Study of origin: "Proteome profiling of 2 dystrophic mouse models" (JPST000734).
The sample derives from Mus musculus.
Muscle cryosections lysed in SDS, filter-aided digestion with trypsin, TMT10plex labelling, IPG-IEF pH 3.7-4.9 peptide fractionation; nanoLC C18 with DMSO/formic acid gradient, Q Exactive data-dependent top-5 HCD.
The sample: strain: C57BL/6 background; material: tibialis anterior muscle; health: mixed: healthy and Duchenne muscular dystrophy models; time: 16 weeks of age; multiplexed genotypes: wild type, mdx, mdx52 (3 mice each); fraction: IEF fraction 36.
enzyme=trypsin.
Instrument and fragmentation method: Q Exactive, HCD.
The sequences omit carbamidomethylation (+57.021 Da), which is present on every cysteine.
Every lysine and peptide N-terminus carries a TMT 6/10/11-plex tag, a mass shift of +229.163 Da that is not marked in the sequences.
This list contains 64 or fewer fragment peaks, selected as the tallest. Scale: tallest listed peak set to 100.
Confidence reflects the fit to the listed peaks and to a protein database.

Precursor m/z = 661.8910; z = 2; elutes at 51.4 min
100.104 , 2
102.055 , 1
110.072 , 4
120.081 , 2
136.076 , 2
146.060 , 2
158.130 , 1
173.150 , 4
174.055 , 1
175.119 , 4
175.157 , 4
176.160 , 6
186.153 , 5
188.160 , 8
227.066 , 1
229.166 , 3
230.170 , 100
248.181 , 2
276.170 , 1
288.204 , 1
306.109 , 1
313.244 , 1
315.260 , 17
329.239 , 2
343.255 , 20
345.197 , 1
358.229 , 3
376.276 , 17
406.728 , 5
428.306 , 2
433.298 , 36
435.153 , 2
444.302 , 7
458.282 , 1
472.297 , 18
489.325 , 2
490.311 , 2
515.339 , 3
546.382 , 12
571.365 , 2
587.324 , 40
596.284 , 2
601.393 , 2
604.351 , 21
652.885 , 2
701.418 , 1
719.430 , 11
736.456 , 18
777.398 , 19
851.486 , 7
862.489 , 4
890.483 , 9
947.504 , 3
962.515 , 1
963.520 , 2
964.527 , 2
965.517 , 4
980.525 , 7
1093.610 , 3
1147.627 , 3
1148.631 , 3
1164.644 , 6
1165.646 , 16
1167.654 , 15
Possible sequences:
1) LEDW(kyn)LGK 90%
Mods: oxidation to kynurenine on W4
Molecular formula: C55[13C]8H101N11[15N]2O17
Share of listed intensity explained: 70%
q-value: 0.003
Protein match: Methionine--tRNA ligase, cytoplasmic (Mars1, Q68FL6)
Protein's organism: Mus musculus
Ions assigned:
102.055,Imm-E
230.170,cleaved tag
306.109,int. DW(kyn)
315.260,a1
343.255,b1
376.276,y1
433.298,y2
435.153,int. EDW(kyn)
444.302,a2
472.297,b2
546.382,y3
587.324,b3
652.885,precursor-H2O²⁺
719.430,y4-NH3
736.456,y4
777.398,b4
851.486,y5
862.489,a5
890.483,b5
947.504,b6
962.515,y6-H2O
963.520,y6-H2O M+1
964.527,y6-H2O M+2
980.525,y6